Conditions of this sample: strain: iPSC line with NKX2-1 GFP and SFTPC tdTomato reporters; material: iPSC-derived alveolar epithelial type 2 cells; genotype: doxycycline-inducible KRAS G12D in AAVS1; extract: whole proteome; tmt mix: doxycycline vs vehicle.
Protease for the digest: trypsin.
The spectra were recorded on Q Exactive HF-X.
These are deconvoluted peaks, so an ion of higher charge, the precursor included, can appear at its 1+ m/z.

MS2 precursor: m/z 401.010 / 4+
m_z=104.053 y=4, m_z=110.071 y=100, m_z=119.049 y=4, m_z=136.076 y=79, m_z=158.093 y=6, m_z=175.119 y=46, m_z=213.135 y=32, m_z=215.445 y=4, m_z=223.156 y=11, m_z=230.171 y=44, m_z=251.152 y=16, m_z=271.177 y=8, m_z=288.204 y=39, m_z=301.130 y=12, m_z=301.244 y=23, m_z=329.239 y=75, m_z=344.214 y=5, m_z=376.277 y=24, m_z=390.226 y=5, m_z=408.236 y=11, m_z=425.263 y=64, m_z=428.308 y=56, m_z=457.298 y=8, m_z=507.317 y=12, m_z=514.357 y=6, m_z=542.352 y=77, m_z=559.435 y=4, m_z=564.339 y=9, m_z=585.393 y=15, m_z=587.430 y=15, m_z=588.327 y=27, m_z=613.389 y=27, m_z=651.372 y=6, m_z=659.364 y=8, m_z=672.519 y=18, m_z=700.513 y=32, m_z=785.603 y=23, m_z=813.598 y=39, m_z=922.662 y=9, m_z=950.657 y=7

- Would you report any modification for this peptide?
  Yes, as follows: a TMT 6/10/11-plex tag on the N-terminus, a TMT 6/10/11-plex tag on K1 and a TMT 6/10/11-plex tag on K8.

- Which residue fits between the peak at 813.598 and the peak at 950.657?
  Gap 137.059: histidine (H), residue mass 137.059.

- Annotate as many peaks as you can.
  376.277: y1 +K(+229.16) | 507.317: y2 +M | 564.339: y3 +G | 651.372: y4 +S | 587.430: b1 +(+229.16)-K(+229.16) | 700.513: b2 +L | 813.598: b3 +L | 950.657: b4 +H | 559.435: a1 | 672.519: a2 | 785.603: a3 | 922.662: a4 | 104.053: imm(M) | 110.071: imm(H) | 230.171: cleaved tag

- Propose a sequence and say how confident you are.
  (+229.16)-K(+229.16)LLHSGMK(+229.16)
Probability correct: 0.99
Next best: -

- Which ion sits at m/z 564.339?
  For m/z 564.339, the assignment is y3: the last 3 residues (GMK), charge 1+.

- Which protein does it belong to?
  Bromodomain-containing protein 7 (BRD7, Q9NPI1), residues 223 to 230.

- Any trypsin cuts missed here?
  The number of missed sites is 1: after K1.